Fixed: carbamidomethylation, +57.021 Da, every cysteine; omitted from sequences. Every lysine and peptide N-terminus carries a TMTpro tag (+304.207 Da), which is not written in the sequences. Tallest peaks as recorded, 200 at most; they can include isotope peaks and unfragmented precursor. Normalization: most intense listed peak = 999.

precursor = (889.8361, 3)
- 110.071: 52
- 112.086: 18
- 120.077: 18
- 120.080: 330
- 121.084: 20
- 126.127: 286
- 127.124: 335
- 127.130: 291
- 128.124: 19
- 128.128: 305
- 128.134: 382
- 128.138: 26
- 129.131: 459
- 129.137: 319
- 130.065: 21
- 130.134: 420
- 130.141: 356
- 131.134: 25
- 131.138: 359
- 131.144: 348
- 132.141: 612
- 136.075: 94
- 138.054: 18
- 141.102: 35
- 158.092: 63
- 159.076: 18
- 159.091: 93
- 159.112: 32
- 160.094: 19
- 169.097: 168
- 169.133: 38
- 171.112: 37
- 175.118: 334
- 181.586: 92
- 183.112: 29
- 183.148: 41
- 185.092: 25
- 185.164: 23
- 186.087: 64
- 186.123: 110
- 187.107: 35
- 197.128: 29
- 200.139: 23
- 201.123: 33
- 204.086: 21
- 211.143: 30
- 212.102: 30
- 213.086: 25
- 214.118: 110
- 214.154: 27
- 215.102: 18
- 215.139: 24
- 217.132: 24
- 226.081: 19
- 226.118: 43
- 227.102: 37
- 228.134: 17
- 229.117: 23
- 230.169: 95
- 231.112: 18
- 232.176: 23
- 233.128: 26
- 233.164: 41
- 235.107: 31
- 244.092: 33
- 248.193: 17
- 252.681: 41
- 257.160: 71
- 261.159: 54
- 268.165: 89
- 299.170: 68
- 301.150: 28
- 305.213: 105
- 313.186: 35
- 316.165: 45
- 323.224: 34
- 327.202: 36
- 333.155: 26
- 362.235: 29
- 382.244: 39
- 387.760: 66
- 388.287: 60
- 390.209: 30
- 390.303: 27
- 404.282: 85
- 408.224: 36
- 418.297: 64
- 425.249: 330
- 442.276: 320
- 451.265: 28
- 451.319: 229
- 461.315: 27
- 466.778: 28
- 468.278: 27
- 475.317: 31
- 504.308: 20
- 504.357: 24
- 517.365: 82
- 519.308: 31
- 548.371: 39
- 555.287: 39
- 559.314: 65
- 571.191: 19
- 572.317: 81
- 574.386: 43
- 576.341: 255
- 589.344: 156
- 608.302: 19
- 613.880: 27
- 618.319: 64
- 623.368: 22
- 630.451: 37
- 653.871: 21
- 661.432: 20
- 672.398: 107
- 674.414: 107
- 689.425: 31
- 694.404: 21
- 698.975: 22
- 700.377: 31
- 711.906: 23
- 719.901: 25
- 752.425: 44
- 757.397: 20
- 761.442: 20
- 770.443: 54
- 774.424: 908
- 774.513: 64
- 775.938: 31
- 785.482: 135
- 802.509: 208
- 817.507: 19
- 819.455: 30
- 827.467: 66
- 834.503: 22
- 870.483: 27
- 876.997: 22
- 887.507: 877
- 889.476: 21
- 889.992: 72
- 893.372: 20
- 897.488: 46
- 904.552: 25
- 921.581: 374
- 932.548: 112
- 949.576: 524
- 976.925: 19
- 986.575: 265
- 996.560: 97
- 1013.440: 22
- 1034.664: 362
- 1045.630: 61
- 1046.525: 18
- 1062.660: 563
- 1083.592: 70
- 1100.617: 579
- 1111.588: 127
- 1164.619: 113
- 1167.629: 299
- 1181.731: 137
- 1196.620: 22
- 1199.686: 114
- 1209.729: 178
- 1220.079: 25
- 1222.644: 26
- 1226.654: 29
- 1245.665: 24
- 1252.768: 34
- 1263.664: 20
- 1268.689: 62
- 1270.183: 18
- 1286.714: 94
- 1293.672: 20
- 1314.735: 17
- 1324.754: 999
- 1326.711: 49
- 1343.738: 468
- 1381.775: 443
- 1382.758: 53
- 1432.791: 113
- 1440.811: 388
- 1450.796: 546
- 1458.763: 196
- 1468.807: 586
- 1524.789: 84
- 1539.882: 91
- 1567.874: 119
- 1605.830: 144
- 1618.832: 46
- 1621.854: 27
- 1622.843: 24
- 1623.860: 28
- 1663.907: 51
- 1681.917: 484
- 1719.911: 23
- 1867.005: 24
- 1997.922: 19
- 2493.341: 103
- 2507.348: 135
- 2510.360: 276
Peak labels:
112.086 Imm-R-NH3
120.080 Imm-F
121.084 Imm-F isotope
126.127 tag reporter
127.124 tag reporter
127.130 tag reporter
128.124 tag reporter
128.128 tag reporter
128.134 tag reporter
128.138 tag reporter
129.131 tag reporter
129.137 tag reporter
130.134 tag reporter
130.141 tag reporter
131.134 tag reporter
131.138 tag reporter
131.144 tag reporter
132.141 tag reporter
141.102 int(PA-CO)
158.092 y(1)-NH3
159.112 int(SV-CO)
169.097 int(PA)
171.112 int(LG)
175.118 y(1)
186.087 int(GQ)
186.123 int(VN-CO)
187.107 int(SV)
201.123 int(DI-CO)
214.118 int(VN)
229.117 int(DI)
233.164 int(LF-CO)
257.160 y(2)-NH3
261.159 int(LF)
268.165 int(PAV)
299.170 int(LGQ)
301.150 int(SVN)
305.213 cleaved tag
313.186 int(VNV)
316.165 int(FPA)
327.202 int(NVL)
333.155 int(GQF)
408.224 int(FLF)
425.249 y(4)-NH3
442.276 y(4)
461.315 b(1)
466.778 b(5)-NH3++
559.314 b(2)-NH3
572.317 y(5)-NH3
576.341 b(2)
589.344 y(5)
653.871 b(8)-H2O++
661.432 a(3)
672.398 b(3)-NH3
689.425 b(3)
700.377 y(6)-NH3
757.397 y(7)-NH3
774.424 y(7)
774.513 a(4)
785.482 b(4)-NH3
802.509 b(4)
870.483 y(8)-NH3
887.507 y(8)
921.581 a(5)
932.548 b(5)-NH3
949.576 b(5)
986.575 y(9)
1034.664 a(6)
1045.630 b(6)-NH3
1062.660 b(6)
1083.592 y(10)-NH3
1100.617 y(10)
1181.731 a(7)
1199.686 y(11)
1209.729 b(7)
1286.714 y(12)
1324.754 b(8)
1326.711 y(13)-NH3
1343.738 y(13)
1381.775 b(9)
1440.811 a(10)
1450.796 b(10)-H2O
1458.763 y(14)
1468.807 b(10)
1539.882 a(11)
1567.874 b(11)
1605.830 y(15)
1663.907 b(12)-H2O
1681.917 b(12)
Match: RDILFLFDGSVNVLGQFPAVR - 0.99
PTMs: only the fixed ones; Chemical formula: C118[13C]7H196N30[15N]2O32; Mass error: -0.2 ppm; Intensity explained: 78%; Bond coverage: 17 of 20; From protein: Collagen alpha-3(VI) chain (Col6a3, E9PWQ3); Protein positions: 835-855; Measured neutral mass: 2666.486 Da; Stretches of unproven order: G15-Q16, P18-V20

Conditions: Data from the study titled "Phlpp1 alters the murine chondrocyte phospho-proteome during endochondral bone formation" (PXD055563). The sample originates from Mus musculus. Conditions of this sample: material: chondrocytes; extract: total protein (unenriched); fraction: 11. The protein sample was treated with trypsin for digestion. The instrument used was Orbitrap Fusion Lumos.